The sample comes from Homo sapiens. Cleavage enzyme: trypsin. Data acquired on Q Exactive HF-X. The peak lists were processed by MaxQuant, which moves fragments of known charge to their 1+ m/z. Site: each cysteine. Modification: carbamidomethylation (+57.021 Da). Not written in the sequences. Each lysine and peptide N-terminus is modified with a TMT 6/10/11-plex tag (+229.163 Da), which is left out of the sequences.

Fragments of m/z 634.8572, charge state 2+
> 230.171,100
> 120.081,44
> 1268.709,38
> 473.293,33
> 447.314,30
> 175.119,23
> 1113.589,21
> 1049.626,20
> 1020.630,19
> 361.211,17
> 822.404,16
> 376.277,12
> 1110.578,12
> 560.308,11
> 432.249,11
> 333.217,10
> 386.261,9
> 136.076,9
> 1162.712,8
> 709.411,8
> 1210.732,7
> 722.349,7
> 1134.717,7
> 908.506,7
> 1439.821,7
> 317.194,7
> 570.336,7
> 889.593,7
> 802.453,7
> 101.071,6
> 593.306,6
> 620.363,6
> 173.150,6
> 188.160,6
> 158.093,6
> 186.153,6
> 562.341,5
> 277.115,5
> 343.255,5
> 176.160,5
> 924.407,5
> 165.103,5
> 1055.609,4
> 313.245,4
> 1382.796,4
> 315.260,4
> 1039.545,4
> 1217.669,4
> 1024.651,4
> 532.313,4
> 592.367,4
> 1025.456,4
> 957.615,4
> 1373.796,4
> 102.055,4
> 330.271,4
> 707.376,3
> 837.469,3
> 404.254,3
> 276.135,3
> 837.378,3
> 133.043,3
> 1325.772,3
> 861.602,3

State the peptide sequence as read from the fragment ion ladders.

With m/z 634.8572 and charge 2+, the precursor has a neutral mass of 1267.700 Da.

Start at 19.018 (water plus a proton) and follow the y series from the C-terminus:
y1 376.277: +357.259 = K(+229.16)
y2 447.314: +71.037 = A
y3 562.341: +115.027 = D
y4 709.411: +147.070 = F
y5 837.469: +128.058 = Q
y6 908.506: +71.037 = A
From: last y ion; to: whole peptide (MH+); difference: 360.20 = M with the terminal +229.16

Beginning at a proton (1.007), read the b ions from the N-terminus:
b1 361.211: +360.204 = M with the terminal +229.16
b2 432.249: +71.038 = A
b3 560.308: +128.059 = Q
b4 707.376: +147.068 = F
b5 822.404: +115.028 = D
MH+ minus water minus the last b ion: 428.29 = a gap that fits A + K(+229.16) (order open)

The peptide in the match is MAQFDAK, at 1267.700 Da by calculation.

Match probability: 0.99
Ions assigned: 230.17 -> tag ion | 120.08 -> Imm-F | 1268.71 -> p | 447.31 -> y2 | 361.21 -> b1 | 822.40 -> b5 | 376.28 -> y1 | 560.31 -> b3 | 432.25 -> b2 | 333.22 -> a1 | 709.41 -> y4 | 908.51 -> y6 | 101.07 -> Imm-Q | 562.34 -> y3 | 532.31 -> a3 | 707.38 -> b4 | 837.47 -> y5 | 404.25 -> a2